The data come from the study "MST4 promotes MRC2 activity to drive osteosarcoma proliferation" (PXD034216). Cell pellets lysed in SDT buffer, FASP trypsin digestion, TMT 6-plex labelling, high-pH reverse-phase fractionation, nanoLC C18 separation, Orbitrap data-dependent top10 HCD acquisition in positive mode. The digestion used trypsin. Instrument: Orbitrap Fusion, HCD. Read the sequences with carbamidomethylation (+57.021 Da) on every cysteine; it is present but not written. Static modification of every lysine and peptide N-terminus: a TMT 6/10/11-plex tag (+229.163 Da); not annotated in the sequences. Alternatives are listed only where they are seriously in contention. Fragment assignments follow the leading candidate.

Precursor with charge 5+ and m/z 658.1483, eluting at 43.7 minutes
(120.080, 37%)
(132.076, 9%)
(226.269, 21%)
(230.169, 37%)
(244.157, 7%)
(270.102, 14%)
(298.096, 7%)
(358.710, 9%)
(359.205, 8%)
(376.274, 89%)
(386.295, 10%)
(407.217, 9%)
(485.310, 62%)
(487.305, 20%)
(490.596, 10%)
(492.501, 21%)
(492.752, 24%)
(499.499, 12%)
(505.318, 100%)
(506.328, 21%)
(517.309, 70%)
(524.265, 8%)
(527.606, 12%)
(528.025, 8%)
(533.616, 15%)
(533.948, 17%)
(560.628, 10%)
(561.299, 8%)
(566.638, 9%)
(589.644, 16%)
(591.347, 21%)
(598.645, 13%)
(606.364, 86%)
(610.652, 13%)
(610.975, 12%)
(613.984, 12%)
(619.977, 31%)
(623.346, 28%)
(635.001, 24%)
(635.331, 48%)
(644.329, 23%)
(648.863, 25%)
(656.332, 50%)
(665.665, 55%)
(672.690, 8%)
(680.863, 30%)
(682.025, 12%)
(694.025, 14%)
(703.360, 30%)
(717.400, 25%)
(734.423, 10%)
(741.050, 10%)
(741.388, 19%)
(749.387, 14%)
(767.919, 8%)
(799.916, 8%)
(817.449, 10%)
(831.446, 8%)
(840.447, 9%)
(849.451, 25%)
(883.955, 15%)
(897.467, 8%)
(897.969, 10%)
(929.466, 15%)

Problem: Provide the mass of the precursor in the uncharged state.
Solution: 3285.705 Da, the result of (m/z minus 1.00728) times 5.

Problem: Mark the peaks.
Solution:
ion	m/z
y1	376.274
y2	505.318
y3	606.364
y4	734.423
b5^2+	517.309
b7^2+	623.346
b8^2+	680.863
b9^2+	749.387
b10^2+	799.916
b10^3+	533.616
b11^2+	849.451
b11^3+	566.638
b12^2+	929.466
b12^3+	619.977
b13^3+	665.665
b14^3+	703.360
b15^3+	741.050
y2-H2O	487.305
y2-H2O^2+	244.157
y4-NH3	717.400
y4-H2O^2+	358.710
y4-NH3^2+	359.205
y5-NH3	831.446
b11-H2O^2+	840.447
a2	386.295
internal-CH-CO	270.102
internal-CH	298.096
internal-CHLL	524.265
imm. F	120.080
whole tag	230.169
b10^3+ isotope	533.948
b15^3+ isotope	741.388

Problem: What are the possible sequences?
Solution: AIM(+15.99)KDPDDHTVCHLLFANQTEK [high]